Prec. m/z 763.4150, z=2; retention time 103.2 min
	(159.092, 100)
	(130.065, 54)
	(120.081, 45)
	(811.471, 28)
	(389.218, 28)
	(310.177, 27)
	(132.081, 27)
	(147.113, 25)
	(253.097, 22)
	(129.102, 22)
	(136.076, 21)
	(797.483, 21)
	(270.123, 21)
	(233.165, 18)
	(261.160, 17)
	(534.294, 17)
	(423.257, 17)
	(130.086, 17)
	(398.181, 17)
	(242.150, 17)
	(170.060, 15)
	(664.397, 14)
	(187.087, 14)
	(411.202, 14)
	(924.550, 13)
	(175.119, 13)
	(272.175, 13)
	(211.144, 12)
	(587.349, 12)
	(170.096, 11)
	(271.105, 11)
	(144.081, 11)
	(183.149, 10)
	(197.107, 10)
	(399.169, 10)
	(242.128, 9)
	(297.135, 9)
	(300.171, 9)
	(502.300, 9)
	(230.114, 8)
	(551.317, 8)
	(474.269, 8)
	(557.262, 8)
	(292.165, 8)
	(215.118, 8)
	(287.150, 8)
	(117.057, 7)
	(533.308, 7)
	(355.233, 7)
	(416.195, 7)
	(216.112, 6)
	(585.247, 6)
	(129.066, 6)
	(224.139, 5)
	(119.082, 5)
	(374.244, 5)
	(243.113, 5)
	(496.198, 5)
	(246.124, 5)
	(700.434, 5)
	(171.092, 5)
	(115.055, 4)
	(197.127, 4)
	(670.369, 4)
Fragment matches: [(147.113, "y1"), (310.177, "y2"), (423.257, "y3"), (551.317, "y4"), (664.397, "y5"), (811.471, "y6"), (924.550, "y7"), (670.369, "y10 2+"), (416.195, "b3"), (129.102, "y1-H2O"), (130.086, "y1-NH3"), (292.165, "y2-H2O"), (533.308, "y4-H2O"), (534.294, "y4-NH3"), (270.123, "b2-H2O"), (398.181, "b3-H2O"), (399.169, "b3-NH3"), (585.247, "b4-NH3"), (230.114, "internal TQ"), (233.165, "internal IF-CO"), (242.150, "internal LQ"), (261.160, "internal IF"), (272.175, "internal WI-CO"), (300.171, "internal WI"), (355.233, "internal LQL"), (374.244, "internal IFL"), (389.218, "internal FLQ"), (502.300, "internal IFLQ"), (120.081, "imm(F)"), (136.076, "imm(Y)"), (159.092, "imm(W)")]
Top candidate: WTQWIFLQLYK (confidence 99%)
Elemental formula: C78H108N16O16
Monoisotopic mass: 1524.8129 Da
Explained intensity: 60%
Backbone bonds with an ion: 9 of 10
Protein match: Leucine--tRNA ligase (leuS, A0A0B6AX58)
Residues: 134-144
Protein's organism: Priestia megaterium
Precursor neutral mass: 1524.815 Da
Order taken from the database: T2-Q3
Probably mixed in: SWFDNHISNELFPLIVAER (3+, m/z 763.05): y1 175.119, y4 474.269, y5 587.349, y6 700.434, y7 797.483

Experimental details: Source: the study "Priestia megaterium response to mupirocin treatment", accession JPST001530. Material from Priestia megaterium NBRC 15308 = ATCC 14581 was analysed. Recorded for this sample: strain: NBRC 15308 (ATCC 14581). Proteins were proteolysed with trypsin. Which instrument? Q Exactive.